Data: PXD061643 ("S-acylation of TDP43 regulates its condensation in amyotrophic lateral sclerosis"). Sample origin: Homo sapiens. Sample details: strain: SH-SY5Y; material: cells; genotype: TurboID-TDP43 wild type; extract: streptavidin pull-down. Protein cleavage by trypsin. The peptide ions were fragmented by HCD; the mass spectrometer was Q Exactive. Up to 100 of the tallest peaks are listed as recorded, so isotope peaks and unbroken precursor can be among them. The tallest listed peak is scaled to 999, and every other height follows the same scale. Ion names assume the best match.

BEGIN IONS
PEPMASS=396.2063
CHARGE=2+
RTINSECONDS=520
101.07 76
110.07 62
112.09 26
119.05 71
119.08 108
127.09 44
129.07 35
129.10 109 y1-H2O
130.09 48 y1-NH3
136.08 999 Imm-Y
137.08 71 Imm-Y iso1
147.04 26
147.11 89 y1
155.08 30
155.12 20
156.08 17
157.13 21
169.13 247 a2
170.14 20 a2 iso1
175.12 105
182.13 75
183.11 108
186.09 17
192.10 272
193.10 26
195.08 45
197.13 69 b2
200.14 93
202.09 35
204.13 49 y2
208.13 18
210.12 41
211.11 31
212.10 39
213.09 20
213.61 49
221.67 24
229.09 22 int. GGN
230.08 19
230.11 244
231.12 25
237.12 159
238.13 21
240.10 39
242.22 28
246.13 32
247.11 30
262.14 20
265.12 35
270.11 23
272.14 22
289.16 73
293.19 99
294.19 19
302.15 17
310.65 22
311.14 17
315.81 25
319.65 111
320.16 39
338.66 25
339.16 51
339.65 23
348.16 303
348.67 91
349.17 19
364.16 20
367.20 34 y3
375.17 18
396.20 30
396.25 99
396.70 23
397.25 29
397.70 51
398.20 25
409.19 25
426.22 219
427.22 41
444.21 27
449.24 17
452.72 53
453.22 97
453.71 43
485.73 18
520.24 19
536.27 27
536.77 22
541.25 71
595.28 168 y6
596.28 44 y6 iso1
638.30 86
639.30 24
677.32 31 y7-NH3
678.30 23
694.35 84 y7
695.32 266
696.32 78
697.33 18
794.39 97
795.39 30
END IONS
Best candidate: PVGGNYGK [0.80]; other [0.20]
Precursor neutral mass: 790.398 Da